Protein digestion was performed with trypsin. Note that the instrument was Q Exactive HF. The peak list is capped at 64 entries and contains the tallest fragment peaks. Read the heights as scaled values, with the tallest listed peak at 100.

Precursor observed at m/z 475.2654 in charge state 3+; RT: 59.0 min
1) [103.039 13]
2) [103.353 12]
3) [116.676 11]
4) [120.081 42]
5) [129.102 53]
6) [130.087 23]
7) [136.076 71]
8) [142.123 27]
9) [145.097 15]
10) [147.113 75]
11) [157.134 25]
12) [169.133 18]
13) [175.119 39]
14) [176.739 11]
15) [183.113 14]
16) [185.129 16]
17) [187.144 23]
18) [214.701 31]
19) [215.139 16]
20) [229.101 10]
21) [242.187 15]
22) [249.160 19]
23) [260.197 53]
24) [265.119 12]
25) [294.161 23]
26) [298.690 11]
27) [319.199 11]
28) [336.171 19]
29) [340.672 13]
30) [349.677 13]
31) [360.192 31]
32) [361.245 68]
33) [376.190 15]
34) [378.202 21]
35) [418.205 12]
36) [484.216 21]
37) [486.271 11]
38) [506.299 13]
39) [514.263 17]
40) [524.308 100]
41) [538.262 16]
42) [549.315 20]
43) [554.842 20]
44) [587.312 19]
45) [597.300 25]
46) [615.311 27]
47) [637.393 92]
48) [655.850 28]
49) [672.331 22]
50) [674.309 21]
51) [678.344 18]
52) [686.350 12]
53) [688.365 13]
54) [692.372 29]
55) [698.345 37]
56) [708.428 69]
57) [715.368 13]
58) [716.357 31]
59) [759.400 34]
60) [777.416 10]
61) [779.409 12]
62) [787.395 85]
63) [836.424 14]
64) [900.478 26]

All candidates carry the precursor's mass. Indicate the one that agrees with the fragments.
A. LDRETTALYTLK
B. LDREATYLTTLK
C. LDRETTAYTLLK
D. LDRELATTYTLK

Option A: LDRETTALYTLK. Matches (b and y ions) = 13 for A, 6 for B, 11 for C and 7 for D.

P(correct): 0.99
Labelled peaks:
147.113  y1
260.197  y2
361.245  y3
524.308  y4
637.393  y5
319.199  y5^2
708.428  y6
655.850  y11^2
514.263  b4
615.311  b5
716.357  b6
787.395  b7
900.478  b8
129.102  y1-18
130.087  y1-17
242.187  y2-18
506.299  y4-18
597.300  b5-18
698.345  b6-18
349.677  b6-18^2
486.271  a4
587.312  a5
688.365  a6
759.400  a7
157.134  int(AL-28)
185.129  int(AL)
187.144  int(TL-28)
215.139  int(TL)
265.119  int(YT)
360.192  int(LYT-18)
378.202  int(LYT)
136.076  imm(Y)